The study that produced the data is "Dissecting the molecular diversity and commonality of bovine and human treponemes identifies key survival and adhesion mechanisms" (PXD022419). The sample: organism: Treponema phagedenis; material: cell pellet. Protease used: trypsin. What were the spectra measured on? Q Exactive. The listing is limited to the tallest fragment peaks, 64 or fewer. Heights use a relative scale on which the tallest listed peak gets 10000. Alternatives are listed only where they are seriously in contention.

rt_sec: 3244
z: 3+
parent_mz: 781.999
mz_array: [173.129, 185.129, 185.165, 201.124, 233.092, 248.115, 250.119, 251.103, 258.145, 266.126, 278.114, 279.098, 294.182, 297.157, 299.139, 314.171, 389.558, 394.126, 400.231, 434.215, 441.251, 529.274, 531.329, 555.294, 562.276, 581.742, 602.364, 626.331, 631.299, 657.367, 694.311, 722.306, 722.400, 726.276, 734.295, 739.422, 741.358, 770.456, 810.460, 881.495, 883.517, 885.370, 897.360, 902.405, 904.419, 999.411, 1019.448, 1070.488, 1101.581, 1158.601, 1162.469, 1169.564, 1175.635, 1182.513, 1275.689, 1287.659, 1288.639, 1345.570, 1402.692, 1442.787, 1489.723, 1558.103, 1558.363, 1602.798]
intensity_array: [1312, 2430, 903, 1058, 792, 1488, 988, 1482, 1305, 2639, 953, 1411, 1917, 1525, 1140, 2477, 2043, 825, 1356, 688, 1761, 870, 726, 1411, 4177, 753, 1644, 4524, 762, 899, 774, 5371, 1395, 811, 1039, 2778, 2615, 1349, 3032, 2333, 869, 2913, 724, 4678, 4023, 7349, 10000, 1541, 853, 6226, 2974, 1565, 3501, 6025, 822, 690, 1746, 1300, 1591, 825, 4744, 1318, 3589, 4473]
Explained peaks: {"294.18": "y2", "441.25": "y3", "555.29": "y4", "626.33": "y5", "741.36": "y6", "904.42": "y7", "1019.45": "y8", "1182.51": "y9", "1345.57": "y10", "266.13": "b3", "434.22": "b5", "562.28": "b6", "722.31": "b7", "885.37": "b8", "999.41": "b9", "1162.47": "b10", "581.74": "b10 2+", "248.12": "b3-H2O", "694.31": "a7", "250.12": "YN-CO internal", "251.10": "YD-CO internal", "278.11": "YN internal", "279.10": "YD internal", "297.16": "PAQ internal", "394.13": "DYD internal", "734.30": "PAQC[Carbamidomethyl]YN internal"}
Rank 1: GAHPAQC[Carbamidomethyl]YNYYDYDANFFK, 0.99
Elemental formula: C108H138N26O32S | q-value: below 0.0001 | Residues the ladder does not order: G1-H3, P4-A5, F18-K19
Likely interfering peptide: AIEVATGVLSNEGGYAAHASVVAR (3+), giving b2 185.13, b3 314.17, y5 531.33, y6 602.36, y7 739.42, y8 810.46, y9 881.50, y11 1101.58, y12 1158.60